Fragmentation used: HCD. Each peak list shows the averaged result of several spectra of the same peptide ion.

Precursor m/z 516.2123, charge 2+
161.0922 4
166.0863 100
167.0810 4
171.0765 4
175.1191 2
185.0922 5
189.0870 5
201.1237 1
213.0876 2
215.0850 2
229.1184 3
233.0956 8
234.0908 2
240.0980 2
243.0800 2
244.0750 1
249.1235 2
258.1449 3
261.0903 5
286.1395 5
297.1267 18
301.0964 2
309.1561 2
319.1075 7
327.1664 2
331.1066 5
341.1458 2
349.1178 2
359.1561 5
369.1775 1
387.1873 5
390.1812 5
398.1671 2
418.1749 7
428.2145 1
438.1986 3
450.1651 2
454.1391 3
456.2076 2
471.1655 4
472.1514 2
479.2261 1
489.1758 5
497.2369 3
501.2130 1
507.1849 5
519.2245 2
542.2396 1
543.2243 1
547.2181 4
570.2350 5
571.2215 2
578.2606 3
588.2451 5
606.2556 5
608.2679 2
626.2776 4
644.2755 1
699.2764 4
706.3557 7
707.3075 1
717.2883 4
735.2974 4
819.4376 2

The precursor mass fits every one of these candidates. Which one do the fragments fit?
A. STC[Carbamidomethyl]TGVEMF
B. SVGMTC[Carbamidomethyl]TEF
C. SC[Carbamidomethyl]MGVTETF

A: STC[Carbamidomethyl]TGVEMF.

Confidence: 0.99
Identified fragments: y1 at 166.09; y2 at 297.13; int(EM-CO) at 233.10; int(C[Carbamidomethyl]TG) at 319.11; int(C[Carbamidomethyl]TGV) at 418.17; b5-H2O at 489.18; b6-H2O at 588.25; b2 at 189.09; b3-H2O at 331.11; b6 at 606.26; int(GVE) at 286.14; int(TGVE) at 387.19; b5 at 507.18; int(EM) at 261.09; b7-H2O at 717.29; a2 at 161.09; b2-H2O at 171.08; b7 at 735.30; int(VE) at 229.12; int(TGV) at 258.14; a6 at 578.26; int(C[Carbamidomethyl]TG-H2O) at 301.10; int(EM-H2O) at 243.08; b3 at 349.12; b4 at 450.17; int(VE-CO) at 201.12; a7 at 707.31